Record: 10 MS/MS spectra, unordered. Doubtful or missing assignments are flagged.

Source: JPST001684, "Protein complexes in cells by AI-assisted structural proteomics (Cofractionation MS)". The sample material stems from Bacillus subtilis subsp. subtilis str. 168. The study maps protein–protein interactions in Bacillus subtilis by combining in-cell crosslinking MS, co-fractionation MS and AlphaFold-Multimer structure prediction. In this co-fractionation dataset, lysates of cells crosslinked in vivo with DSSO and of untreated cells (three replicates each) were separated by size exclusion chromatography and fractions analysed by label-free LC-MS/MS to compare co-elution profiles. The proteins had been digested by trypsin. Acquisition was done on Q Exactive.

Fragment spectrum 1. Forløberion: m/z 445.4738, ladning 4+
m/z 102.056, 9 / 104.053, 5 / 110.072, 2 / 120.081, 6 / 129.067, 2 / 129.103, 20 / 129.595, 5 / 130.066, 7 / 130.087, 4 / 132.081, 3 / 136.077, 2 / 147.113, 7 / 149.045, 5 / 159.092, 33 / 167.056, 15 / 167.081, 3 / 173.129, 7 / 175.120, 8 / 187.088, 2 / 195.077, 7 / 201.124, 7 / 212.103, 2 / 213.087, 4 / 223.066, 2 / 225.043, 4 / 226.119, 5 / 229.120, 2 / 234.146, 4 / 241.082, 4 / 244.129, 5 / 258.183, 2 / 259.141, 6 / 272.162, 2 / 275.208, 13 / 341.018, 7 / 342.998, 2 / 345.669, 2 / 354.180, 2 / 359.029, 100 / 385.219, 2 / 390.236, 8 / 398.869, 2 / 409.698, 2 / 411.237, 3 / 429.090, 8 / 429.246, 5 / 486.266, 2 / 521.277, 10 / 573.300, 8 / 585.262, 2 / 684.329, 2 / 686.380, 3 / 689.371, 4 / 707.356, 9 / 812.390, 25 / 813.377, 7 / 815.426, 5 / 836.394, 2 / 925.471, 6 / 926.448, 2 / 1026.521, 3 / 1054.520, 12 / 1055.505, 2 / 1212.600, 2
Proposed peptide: QESTRLDIEWMDKK - highly likely, 90%
Protein: Acetyl-coenzyme A synthetase (acsA, P39062)
Position in protein: 193-206
Peaks accounted for: 147.11 = y1; 275.21 = y2; 390.24 = y3; 521.28 = y4; 707.36 = y5; 354.18 = y5(2+); 836.39 = y6; 129.10 = y1-H2O; 130.09 = y1-NH3; 258.18 = y2-NH3; 129.60 = y2-NH3(2+); 345.67 = y5-NH3(2+); 409.70 = y6-H2O(2+); 241.08 = b2-NH3; 585.26 = b5-NH3; 812.39 = b7-H2O; 813.38 = b7-NH3; 925.47 = b8-H2O; 1054.52 = b9-H2O; 1055.51 = b9-NH3; 385.22 = internal-RLD; 486.27 = internal-TRLD; 102.06 = immonium E; 104.05 = immonium M; 159.09 = immonium W

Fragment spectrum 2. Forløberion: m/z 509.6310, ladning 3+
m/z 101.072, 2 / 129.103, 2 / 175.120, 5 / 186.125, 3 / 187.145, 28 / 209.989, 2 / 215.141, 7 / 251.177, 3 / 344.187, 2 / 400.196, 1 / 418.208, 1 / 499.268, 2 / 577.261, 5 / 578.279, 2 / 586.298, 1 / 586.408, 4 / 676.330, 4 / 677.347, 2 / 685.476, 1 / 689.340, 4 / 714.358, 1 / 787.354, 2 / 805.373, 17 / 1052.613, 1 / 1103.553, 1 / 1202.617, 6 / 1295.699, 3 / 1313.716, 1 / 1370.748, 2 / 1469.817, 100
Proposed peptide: RNEVSQQVAVLKR - highly likely, 90%
Protein: Serine--tRNA ligase (serS, P37464)
Position in protein: 52-64
Peaks accounted for: 175.12 = y1; 586.41 = y5; 685.48 = y6; 400.20 = b3; 499.27 = b4; 586.30 = b5; 714.36 = b6; 101.07 = immonium Q

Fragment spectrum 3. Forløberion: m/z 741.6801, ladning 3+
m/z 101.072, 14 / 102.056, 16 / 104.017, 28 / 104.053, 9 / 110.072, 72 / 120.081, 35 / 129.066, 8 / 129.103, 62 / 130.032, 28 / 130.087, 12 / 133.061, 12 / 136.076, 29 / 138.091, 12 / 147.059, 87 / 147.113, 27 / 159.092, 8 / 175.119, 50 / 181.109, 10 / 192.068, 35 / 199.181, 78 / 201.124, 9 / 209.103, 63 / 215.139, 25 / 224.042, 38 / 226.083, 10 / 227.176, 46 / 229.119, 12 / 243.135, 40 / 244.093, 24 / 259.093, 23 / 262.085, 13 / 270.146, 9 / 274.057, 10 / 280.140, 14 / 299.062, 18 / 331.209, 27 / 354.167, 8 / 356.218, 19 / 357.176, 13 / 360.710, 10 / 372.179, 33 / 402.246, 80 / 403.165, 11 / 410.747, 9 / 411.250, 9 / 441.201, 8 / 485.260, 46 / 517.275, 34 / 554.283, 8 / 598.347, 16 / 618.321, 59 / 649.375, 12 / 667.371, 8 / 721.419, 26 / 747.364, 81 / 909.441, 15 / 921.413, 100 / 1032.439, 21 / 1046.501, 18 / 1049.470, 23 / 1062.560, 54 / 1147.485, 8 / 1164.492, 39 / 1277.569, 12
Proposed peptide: ILEELSSC[+71.0371]LDQC[+71.0371]ETDAGVR - highly likely, 90%
Protein: Probable enoyl-CoA hydratase (fadB, P94549)
Position in protein: 29-47
Peaks accounted for: 175.12 = y1; 331.21 = y3; 402.25 = y4; 517.28 = y5; 618.32 = y6; 747.36 = y7; 921.41 = y8; 1049.47 = y9; 1164.49 = y10; 1277.57 = y11; 227.18 = b2; 356.22 = b3; 485.26 = b4; 598.35 = b5; 1032.44 = y9-NH3; 667.37 = b6-H2O; 199.18 = a2; 129.07 = internal-AG; 201.12 = internal-LS; 215.14 = internal-LE-CO; 229.12 = internal-LD; 243.14 = internal-LE; 244.09 = internal-DQ; 259.09 = internal-EE; 262.09 = internal-SC[+71.0371]; 354.17 = internal-LEE-H2O; 357.18 = internal-LDQ; 372.18 = internal-LEE; 403.17 = internal-C[+71.0371]LD; 101.07 = immonium Q; 102.06 = immonium E

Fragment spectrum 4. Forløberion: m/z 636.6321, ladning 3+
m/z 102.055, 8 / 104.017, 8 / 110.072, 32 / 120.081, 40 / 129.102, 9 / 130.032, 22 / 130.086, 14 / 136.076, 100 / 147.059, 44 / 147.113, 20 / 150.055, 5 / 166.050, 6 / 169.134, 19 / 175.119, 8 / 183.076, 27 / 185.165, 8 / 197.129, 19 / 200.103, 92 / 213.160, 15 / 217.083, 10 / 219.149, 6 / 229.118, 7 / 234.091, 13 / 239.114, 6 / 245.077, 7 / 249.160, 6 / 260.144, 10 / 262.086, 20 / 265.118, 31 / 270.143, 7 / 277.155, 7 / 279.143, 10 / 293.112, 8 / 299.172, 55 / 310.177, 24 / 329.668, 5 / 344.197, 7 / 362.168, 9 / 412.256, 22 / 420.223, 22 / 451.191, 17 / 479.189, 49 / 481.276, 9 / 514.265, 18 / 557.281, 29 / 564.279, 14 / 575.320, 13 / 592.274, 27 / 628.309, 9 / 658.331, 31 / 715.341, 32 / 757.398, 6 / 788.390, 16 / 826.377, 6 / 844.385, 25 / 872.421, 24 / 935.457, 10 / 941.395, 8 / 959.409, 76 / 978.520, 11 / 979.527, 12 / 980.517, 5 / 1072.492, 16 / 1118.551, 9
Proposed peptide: AQVLYSC[+71.0371]IDESNGFYK - highly likely, 90%
Protein: Phosphoserine aminotransferase (serC, P80862)
Position in protein: 269-284
Peaks accounted for: 147.11 = y1; 310.18 = y2; 514.27 = y4; 628.31 = y5; 715.34 = y6; 844.39 = y7; 959.41 = y8; 1072.49 = y9; 200.10 = b2; 299.17 = b3; 412.26 = b4; 575.32 = b5; 129.10 = y1-H2O; 130.09 = y1-NH3; 826.38 = y7-H2O; 941.40 = y8-H2O; 183.08 = b2-NH3; 185.17 = internal-VL-CO; 213.16 = internal-VL; 217.08 = internal-ES; 229.12 = internal-ID; 234.09 = internal-SC[+71.0371]-CO; 245.08 = internal-DE; 249.16 = internal-LY-CO; 262.09 = internal-SC[+71.0371]; 277.16 = internal-LY; 102.06 = immonium E; 120.08 = immonium F; 136.08 = immonium Y

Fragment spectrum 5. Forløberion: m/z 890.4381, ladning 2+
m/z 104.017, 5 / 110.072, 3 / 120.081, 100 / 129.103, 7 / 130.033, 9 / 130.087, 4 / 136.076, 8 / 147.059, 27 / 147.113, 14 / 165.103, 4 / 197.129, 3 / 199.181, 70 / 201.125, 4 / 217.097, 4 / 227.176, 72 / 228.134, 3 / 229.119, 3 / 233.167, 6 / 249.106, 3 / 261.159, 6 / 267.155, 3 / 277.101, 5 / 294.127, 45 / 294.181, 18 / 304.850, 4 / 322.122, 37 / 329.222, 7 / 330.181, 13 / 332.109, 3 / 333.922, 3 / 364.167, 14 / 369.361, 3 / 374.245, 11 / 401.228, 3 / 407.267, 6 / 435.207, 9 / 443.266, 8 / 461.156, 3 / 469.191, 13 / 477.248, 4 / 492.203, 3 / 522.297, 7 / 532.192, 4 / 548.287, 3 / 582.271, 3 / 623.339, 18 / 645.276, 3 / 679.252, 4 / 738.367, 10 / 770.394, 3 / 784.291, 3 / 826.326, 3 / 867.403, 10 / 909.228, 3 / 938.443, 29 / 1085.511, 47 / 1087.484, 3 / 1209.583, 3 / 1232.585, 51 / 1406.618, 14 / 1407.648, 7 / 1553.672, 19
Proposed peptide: LLFC[+71.0371]FFAEDTDIFK - highly likely, 90%
Protein: DNA methyltransferase A (dnmA, O31504)
Position in protein: 176-189
Peaks accounted for: 147.11 = y1; 294.18 = y2; 407.27 = y3; 522.30 = y4; 623.34 = y5; 738.37 = y6; 867.40 = y7; 938.44 = y8; 1085.51 = y9; 1232.59 = y10; 1406.62 = y11; 1553.67 = y12; 227.18 = b2; 374.25 = b3; 548.29 = b4; 129.10 = y1-H2O; 130.09 = y1-NH3; 199.18 = a2; 201.13 = internal-DI-CO; 229.12 = internal-DI; 233.17 = internal-LF-CO; 261.16 = internal-LF; 294.13 = internal-FC[+71.0371]-CO; 322.12 = internal-FC[+71.0371]; 332.11 = internal-DTD; 435.21 = internal-LFC[+71.0371]; 469.19 = internal-FC[+71.0371]F; 582.27 = internal-LFC[+71.0371]F; 120.08 = immonium F

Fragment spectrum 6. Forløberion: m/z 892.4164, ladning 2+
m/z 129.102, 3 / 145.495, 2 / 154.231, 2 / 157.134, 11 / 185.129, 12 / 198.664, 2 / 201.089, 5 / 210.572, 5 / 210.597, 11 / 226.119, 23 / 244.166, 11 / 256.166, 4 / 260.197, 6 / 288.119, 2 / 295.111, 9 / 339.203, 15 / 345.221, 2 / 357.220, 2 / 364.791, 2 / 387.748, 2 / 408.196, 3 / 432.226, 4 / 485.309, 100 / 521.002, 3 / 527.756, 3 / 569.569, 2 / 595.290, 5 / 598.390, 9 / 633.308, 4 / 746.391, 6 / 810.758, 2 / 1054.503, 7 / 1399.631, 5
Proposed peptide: AIAESEESC[+71.0371]VVYGMPK - highly likely, 90%
Protein: Protein-glutamate methylesterase/protein-glutamine glutaminase (cheB, Q05522)
Position in protein: 312-327
Peaks accounted for: 244.17 = y2; 432.23 = y4; 595.29 = y5; 1054.50 = y9; 527.76 = y9(2+); 1399.63 = y12; 185.13 = b2; 256.17 = b3; 129.10 = y1-H2O; 157.13 = a2; 288.12 = internal-AES

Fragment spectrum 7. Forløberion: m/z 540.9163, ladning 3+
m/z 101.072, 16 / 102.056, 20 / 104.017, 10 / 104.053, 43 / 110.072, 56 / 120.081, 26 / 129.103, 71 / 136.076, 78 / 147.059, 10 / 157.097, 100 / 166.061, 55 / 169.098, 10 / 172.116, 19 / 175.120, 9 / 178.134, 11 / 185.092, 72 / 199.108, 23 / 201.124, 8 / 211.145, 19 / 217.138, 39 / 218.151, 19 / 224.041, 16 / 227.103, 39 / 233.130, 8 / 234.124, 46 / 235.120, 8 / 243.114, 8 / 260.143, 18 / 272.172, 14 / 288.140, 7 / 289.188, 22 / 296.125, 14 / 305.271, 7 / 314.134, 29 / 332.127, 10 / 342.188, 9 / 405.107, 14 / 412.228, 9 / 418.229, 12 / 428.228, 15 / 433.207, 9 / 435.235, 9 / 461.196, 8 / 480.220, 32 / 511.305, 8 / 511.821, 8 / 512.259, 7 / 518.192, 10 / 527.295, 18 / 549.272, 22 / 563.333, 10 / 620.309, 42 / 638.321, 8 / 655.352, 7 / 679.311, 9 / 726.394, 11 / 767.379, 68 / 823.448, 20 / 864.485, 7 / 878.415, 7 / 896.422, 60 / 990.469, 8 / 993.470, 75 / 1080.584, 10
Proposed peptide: LC[+71.0371]DDLDGYQVSGHK - highly likely, 90%
Protein: Zinc-specific metallo-regulatory protein (zur, P54479)
Position in protein: 112-125
Peaks accounted for: 428.23 = y4; 527.30 = y5; 655.35 = y6; 990.47 = y9; 288.14 = b2; 518.19 = b4; 129.10 = y1-H2O; 638.32 = y6-NH3; 260.14 = a2; 101.07 = immonium Q; 110.07 = immonium H; 136.08 = immonium Y

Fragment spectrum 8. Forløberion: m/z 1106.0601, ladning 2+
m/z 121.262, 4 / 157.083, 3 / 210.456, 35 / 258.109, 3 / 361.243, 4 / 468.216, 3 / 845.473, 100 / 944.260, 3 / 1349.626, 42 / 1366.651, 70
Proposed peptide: not identified

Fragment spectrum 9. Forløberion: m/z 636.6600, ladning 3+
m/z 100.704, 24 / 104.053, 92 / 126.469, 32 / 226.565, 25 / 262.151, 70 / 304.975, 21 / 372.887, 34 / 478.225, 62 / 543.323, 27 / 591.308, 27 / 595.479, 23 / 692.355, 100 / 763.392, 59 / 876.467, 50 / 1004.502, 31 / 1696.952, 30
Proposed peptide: GRMEILNSMLATLSESR - highly likely, 90%
Protein: Polyribonucleotide nucleotidyltransferase (pnp, P50849)
Position in protein: 530-546
Peaks accounted for: 262.15 = y2; 478.23 = y4; 591.31 = y5; 692.36 = y6; 763.39 = y7; 104.05 = immonium M

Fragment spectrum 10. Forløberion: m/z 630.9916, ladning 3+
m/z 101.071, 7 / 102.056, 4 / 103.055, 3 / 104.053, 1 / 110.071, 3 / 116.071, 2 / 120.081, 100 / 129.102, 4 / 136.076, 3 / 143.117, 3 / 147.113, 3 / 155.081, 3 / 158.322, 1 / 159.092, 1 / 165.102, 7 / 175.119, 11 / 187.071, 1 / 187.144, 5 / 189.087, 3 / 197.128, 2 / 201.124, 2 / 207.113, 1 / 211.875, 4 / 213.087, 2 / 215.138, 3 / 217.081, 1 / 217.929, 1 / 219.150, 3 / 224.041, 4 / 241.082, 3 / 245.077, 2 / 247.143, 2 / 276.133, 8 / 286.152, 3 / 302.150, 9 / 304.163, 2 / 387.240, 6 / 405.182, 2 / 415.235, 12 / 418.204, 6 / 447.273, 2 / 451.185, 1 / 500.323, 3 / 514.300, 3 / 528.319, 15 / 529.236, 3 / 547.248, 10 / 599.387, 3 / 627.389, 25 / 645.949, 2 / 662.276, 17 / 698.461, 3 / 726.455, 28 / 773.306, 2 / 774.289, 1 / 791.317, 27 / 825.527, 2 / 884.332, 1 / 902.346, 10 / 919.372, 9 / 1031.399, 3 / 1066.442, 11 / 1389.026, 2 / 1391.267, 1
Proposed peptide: VPGFLLVVFQEDENER - almost certain, 99%
Protein: Putative NAD(P)H nitroreductase YfhC (yfhC, O31571)
Position in protein: 99-114
Peaks accounted for: 175.12 = y1; 304.16 = y2; 418.20 = y3; 547.25 = y4; 662.28 = y5; 791.32 = y6; 919.37 = y7; 1066.44 = y8; 197.13 = b2; 514.30 = b5; 627.39 = b6; 726.46 = b7; 825.53 = b8; 286.15 = y2-H2O; 529.24 = y4-H2O; 773.31 = y6-H2O; 774.29 = y6-NH3; 902.35 = y7-NH3; 451.19 = y7-H2O(2+); 599.39 = a6; 698.46 = a7; 155.08 = internal-PG; 217.08 = internal-ED-CO; 219.15 = internal-VF-CO; 245.08 = internal-ED; 247.14 = internal-VF; 276.13 = internal-FQ; 302.15 = internal-PGF; 415.24 = internal-PGFL; 528.32 = internal-PGFLL; 101.07 = immonium Q; 102.06 = immonium E; 120.08 = immonium F